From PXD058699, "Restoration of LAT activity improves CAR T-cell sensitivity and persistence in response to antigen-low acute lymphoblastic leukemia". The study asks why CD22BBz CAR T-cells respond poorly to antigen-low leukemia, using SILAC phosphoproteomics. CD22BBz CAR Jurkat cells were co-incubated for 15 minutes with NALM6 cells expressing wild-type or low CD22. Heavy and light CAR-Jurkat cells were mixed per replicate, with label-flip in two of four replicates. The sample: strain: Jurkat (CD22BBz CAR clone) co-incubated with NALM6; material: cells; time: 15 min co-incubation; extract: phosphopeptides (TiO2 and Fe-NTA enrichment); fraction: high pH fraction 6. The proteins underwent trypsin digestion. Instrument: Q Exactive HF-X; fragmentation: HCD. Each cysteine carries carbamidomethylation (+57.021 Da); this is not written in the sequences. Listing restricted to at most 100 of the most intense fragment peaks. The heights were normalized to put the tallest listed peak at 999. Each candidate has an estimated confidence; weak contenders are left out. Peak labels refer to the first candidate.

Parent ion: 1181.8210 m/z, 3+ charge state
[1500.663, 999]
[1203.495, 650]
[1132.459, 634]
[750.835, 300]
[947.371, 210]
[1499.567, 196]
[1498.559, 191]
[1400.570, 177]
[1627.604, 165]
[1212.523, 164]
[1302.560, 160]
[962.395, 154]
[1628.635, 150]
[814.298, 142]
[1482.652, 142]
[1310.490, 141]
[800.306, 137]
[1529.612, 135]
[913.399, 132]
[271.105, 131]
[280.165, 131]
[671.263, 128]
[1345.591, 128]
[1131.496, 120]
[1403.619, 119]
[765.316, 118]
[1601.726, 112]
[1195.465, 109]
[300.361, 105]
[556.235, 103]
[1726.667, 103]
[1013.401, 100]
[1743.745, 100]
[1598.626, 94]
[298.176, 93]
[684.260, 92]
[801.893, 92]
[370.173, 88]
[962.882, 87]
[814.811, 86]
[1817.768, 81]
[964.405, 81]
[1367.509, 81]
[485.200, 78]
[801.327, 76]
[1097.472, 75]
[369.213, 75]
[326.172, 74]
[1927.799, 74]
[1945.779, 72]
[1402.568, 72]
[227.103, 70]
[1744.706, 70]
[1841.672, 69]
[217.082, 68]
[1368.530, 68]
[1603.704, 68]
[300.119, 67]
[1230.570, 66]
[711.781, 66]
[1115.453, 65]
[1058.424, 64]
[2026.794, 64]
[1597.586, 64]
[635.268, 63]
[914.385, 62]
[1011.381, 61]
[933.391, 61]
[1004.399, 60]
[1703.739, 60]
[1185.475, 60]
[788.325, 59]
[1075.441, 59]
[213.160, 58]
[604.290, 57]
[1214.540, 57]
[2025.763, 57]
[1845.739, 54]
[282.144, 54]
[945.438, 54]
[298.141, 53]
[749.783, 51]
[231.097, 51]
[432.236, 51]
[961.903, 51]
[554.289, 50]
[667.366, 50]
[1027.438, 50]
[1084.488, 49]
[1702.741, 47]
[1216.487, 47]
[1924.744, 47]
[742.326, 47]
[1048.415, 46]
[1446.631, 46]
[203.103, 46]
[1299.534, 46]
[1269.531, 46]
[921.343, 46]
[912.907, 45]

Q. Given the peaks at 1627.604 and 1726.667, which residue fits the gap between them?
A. Between the peaks lies a gap of 99.063, matching valine (V), for which the residue mass is 99.068.

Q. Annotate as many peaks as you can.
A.
a2	203.10
internal DT	217.08
b2	231.10
y2	271.11
internal PTV-H2O	280.17
internal PTV	298.18
internal PTVA	369.21
y3	370.17
y4	485.20
y5	556.24
b11-H3PO4²⁺	635.27
y6	671.26
b11²⁺	684.26
y14-NH3²⁺	742.33
b12²⁺	749.78
y14²⁺	750.84
b13-H3PO4²⁺	765.32
b6	788.33
y7	800.31
b13²⁺	814.30
b15²⁺	921.34
y8	947.37
b16-H2O²⁺	962.88
b17-H2O²⁺	1013.40
b8-H2O	1048.42
y9-NH3	1058.42
y9	1075.44
b9-H3PO4	1097.47
y10	1132.46
y11-H2O	1185.48
b9	1195.47
y11	1203.50
b10-H3PO4	1212.52
b11-H3PO4	1269.53
y12	1302.56
b10	1310.49
b11	1367.51
b12-H3PO4	1400.57
y13	1403.62
y14-H2O	1482.65
b12	1498.56
b12 iso1	1499.57
y14	1500.66
b13-H3PO4	1529.61
y15	1601.73
b13	1627.60
b29-NH3²⁺	1628.64
y16	1702.74
y16 iso1	1703.74
b14	1726.67
b15-H3PO4	1743.75
y17	1817.77
b15	1841.67
b16-H2O	1924.74
b17-H3PO4	1945.78
b17-H2O	2025.76
b17-NH3	2026.79

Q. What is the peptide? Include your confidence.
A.
1. TEDS(ph)IR(+6)DYEDGMEVDTTPTVAGQFEDADVDH (confidence 98%)

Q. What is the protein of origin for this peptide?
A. Methylosome subunit pICln (CLNS1A, P54105), residues 207 to 237.

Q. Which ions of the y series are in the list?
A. y2, y3, y4, y5, y6, y7, y8, y9, y10, y11, y12, y13, y14, y15, y16 and y17.

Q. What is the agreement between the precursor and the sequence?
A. Computed m/z 1181.8169, giving +3.5 ppm error.

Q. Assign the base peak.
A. Assignment for m/z 1500.663: y14, i.e. the last 14 residues (PTVAGQFEDADVDH), charge 1+.